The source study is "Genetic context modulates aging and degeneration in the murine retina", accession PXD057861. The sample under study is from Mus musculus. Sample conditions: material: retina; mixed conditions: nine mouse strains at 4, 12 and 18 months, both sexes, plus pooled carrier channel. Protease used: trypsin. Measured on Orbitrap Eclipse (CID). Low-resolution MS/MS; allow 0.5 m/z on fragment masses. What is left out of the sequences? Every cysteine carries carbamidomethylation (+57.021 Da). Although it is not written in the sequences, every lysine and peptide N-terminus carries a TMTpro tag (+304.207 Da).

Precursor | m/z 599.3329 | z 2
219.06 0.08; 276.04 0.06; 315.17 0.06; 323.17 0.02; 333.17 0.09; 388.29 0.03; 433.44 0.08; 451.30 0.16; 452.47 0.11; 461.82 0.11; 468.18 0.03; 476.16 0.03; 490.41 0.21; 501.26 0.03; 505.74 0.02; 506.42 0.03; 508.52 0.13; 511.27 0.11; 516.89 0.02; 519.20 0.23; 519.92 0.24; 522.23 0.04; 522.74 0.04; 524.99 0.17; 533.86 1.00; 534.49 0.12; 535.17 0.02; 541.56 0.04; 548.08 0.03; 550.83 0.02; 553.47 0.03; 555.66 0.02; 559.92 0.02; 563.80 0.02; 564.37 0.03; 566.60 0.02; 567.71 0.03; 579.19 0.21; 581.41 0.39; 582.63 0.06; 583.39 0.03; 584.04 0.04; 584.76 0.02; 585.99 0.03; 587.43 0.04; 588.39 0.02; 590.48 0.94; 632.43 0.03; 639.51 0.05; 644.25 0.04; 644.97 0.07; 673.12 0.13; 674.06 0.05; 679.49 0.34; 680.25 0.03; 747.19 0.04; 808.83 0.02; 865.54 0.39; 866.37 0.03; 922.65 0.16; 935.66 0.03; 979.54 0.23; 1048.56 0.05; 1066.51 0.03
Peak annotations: {"219.06": "y2", "276.04": "y3", "333.17": "y4", "519.20": "y5", "632.43": "y6", "679.49": "b3", "865.54": "b4", "922.65": "b5", "979.54": "b6", "1066.51": "b7", "315.17": "y4-18", "501.26": "y5-18", "1048.56": "b7-18", "590.48": "parent-18^2+", "866.37": "b4 M+1"}
Top hit: FNIWGGSL [confident]
Mods: only the fixed ones; Error: -0.2 ppm; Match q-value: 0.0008; Organism: Mus musculus; Peptide ends: one end was not made by the enzyme